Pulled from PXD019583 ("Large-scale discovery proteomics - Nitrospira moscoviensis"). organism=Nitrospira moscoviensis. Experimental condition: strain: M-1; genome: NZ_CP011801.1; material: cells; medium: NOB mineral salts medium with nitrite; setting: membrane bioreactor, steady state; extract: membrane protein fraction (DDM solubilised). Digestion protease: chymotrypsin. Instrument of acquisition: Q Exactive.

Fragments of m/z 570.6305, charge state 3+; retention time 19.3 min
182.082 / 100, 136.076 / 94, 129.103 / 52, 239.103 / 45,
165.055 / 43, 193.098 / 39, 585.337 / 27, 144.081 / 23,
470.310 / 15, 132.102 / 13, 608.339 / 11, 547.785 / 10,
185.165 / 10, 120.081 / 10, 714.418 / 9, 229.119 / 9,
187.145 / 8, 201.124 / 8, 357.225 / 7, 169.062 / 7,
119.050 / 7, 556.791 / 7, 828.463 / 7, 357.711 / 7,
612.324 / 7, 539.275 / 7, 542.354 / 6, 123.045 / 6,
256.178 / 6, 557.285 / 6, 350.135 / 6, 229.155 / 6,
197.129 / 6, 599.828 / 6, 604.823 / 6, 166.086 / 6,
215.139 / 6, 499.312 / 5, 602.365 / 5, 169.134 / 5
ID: RVTIDKDNSTIVEGY (confident)
Modified residues: none
Molecular formula: C73H120N20O27
Monoisotopic mass: 1708.8632 Da
Error: +3.8 ppm
Bond coverage: 7 of 14
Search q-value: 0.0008
Source protein: Chaperonin GroEL (groEL, A0A0K2G9S5)
Location: 321-335
Taxon: Nitrospira moscoviensis
Neutral mass: 1708.870 Da
Order not fixed by the main ion series: R1-V2, K6-D7, N8-E13
Fragment ions:
182.082 / 100 y1, 136.076 / 94 imm(Y), 129.103 / 52 n/a, 239.103 / 45 y2,
165.055 / 43 n/a, 193.098 / 39 n/a, 585.337 / 27 b5, 144.081 / 23 n/a,
470.310 / 15 b4, 132.102 / 13 n/a, 608.339 / 11 n/a, 547.785 / 10 n/a,
185.165 / 10 n/a, 120.081 / 10 n/a, 714.418 / 9 n/a, 229.119 / 9 internal ID,
187.145 / 8 internal TI-CO, 201.124 / 8 internal VT, 357.225 / 7 b3, 169.062 / 7 n/a,
119.050 / 7 n/a, 556.791 / 7 b10-H2O^2+, 828.463 / 7 b7, 357.711 / 7 n/a,
612.324 / 7 n/a, 539.275 / 7 n/a, 542.354 / 6 n/a, 123.045 / 6 n/a,
256.178 / 6 b2, 557.285 / 6 b10-NH3^2+, 350.135 / 6 y3-H2O, 229.155 / 6 n/a,
197.129 / 6 internal TI-H2O, 599.828 / 6 n/a, 604.823 / 6 n/a, 166.086 / 6 n/a,
215.139 / 6 internal TI, 499.312 / 5 n/a, 602.365 / 5 n/a, 169.134 / 5 n/a